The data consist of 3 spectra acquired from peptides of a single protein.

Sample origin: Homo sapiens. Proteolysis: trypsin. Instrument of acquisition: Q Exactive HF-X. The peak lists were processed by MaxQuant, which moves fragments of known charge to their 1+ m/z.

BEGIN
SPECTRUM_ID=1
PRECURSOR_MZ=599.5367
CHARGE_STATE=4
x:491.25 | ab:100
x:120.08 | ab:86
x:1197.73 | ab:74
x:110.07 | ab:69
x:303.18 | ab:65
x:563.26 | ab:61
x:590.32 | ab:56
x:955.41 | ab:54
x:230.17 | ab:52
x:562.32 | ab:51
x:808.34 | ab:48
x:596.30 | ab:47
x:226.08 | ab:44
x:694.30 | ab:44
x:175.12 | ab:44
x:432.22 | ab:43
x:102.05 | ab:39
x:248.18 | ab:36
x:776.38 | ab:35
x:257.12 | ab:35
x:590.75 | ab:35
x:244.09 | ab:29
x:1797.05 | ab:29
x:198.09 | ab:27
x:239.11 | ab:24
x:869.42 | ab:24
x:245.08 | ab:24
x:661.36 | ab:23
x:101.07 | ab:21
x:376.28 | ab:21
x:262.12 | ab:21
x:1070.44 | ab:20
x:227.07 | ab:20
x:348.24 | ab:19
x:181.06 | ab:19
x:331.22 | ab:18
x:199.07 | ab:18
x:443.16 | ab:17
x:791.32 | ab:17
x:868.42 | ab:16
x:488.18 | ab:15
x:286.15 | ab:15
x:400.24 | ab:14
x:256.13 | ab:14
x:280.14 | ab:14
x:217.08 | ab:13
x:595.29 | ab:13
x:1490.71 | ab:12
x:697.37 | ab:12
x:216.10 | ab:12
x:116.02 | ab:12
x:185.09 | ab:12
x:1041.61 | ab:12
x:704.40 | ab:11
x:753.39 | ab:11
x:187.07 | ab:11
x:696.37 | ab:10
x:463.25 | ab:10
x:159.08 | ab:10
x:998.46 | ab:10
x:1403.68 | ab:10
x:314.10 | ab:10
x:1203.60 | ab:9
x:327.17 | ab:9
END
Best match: [TMT6plex]-TC[Carbamidomethyl]VADESAENC[Carbamidomethyl]DK[TMT6plex]SLHT
Posterior probability: 99%
Marked peaks:
ion	m/z
y2	257.12
y8	1203.60
y10	1403.68
y11	1490.71
b1	331.22
b2	491.25
b3	590.32
b4	661.36
b5	776.38
y1-H2O	102.05
y2-H2O	239.11
a2	463.25
a3	562.32
immonium H	110.07
intact tag	230.17

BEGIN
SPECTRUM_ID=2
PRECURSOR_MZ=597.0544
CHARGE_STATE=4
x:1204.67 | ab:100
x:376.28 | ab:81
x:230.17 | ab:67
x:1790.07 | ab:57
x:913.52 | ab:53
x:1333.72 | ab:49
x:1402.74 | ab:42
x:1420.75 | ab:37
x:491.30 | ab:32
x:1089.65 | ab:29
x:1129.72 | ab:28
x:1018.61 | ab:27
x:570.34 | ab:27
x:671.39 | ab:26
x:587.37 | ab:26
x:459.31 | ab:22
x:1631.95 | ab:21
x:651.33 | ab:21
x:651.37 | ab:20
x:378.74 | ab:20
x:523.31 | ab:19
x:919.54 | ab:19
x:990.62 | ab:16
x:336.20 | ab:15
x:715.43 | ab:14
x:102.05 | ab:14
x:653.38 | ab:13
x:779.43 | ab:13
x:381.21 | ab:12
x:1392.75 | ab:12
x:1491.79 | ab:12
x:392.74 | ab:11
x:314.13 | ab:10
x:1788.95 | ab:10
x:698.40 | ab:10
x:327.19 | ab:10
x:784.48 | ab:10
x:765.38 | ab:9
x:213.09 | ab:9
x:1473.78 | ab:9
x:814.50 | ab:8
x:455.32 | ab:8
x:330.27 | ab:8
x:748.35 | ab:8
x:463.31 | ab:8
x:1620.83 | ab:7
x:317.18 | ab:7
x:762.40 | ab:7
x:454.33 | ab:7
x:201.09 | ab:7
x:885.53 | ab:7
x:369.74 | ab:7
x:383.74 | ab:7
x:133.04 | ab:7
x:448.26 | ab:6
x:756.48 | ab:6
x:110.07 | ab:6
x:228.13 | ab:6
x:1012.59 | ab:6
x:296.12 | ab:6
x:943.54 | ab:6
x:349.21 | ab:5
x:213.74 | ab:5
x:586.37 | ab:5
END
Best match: [TMT6plex]-AK[TMT6plex]TC[Carbamidomethyl]VADESAENC[Carbamidomethyl]DK[TMT6plex]
Posterior probability: 99%
Marked peaks:
ion	m/z
y1	376.28
y2	491.30
y3	651.33
y4	765.38
b4	919.54
b5	1018.61
b6	1089.65
b7	1204.67
b8	1333.72
b9	1420.75
b10	1491.79
b11	1620.83
y4-NH3	748.35
b9-H2O	1402.74
b10-H2O	1473.78
a5	990.62
a9	1392.75
internal-AE	201.09
internal-K[TMT6plex]T	459.31
immonium E	102.05
immonium C(cam)	133.04
intact tag	230.17

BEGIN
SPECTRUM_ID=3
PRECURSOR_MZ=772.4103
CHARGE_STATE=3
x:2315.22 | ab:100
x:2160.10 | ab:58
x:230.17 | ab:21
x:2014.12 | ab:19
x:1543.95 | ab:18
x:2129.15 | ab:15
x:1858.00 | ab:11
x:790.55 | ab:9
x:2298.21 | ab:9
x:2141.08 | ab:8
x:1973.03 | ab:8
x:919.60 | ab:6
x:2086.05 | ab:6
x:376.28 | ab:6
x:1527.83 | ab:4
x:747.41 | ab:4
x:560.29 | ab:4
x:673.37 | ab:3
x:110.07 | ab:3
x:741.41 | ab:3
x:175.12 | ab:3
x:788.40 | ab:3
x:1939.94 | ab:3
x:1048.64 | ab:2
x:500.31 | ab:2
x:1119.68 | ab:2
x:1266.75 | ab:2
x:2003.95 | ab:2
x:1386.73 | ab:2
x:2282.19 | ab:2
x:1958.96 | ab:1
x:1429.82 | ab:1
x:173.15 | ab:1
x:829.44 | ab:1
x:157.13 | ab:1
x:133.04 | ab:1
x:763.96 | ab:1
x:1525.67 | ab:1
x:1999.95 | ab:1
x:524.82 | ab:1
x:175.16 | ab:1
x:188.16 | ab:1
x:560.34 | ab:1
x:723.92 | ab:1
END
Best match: ADDK[TMT6plex]ETC[Carbamidomethyl]FAEEGK[TMT6plex]K[TMT6plex]
Posterior probability: 99%
Marked peaks:
ion	m/z
y1	376.28
y3	790.55
y4	919.60
y5	1048.64
y5^2	524.82
y6	1119.68
y6^2	560.34
y7	1266.75
y9	1527.83
y11	2014.12
y12	2129.15
b5	788.40
b11	1525.67
b13	1939.94
prec	2315.22
internal-EEGK[TMT6plex]	673.37
immonium C(cam)	133.04
intact tag	230.17

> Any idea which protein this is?
Albumin (ALB, P02768).

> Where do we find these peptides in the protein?
AKTCVADESAENCDK (74-88), TCVADESAENCDKSLHT (76-92), ADDKETCFAEEGKK (585-598).

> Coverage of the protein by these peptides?
33 of the 609 residues, or 5%.